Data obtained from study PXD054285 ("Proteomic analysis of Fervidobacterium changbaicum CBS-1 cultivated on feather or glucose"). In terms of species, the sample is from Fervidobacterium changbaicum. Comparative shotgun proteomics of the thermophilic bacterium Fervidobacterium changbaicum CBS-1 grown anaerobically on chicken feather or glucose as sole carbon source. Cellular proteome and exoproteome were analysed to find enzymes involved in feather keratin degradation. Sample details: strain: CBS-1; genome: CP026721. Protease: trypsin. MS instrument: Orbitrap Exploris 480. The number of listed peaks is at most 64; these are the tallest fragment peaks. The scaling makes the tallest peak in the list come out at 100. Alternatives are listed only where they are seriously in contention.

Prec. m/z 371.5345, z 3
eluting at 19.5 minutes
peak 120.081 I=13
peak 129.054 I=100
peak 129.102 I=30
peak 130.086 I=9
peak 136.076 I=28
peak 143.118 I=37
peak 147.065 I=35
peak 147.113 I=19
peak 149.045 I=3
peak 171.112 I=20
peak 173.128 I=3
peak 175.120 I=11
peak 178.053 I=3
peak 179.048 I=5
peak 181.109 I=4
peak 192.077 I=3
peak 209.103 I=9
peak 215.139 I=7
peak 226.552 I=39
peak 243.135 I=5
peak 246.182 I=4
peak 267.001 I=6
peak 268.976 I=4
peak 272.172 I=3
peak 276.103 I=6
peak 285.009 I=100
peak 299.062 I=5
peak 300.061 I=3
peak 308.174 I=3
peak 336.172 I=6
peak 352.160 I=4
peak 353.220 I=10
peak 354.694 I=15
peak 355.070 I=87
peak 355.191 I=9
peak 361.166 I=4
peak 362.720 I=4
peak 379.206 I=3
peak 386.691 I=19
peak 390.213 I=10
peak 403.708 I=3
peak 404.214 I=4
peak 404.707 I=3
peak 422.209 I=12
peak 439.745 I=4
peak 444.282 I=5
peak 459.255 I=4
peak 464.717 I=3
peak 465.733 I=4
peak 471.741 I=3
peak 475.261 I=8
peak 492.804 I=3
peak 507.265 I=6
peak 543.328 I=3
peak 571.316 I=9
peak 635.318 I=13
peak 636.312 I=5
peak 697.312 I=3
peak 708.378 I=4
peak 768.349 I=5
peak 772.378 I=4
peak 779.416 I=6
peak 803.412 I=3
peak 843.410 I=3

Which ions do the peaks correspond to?
143.118 a2
129.102 y1-H2O
171.112 b2
386.691 y7++
147.113 y1
354.694 y7-CH4SO++
635.318 y6
422.209 y8++
390.213 y8-CH4SO++
130.086 y1-NH3
571.316 y6-CH4SO
475.261 y10-CH4SO++
507.265 y10++
779.416 y8-CH4SO
708.378 y7-CH4SO
772.378 y7
246.182 y2
439.745 y9-CH4SO++
471.741 y9++
843.410 y8
803.412 b9-CH4SO

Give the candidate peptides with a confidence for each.
VAVAHGM[Oxidation]ANVK
Certainty: 99%
Lower-ranked matches: none found

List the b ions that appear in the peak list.
b2.

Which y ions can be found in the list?
y1, y2, y6, y7, y8, y9 and y10.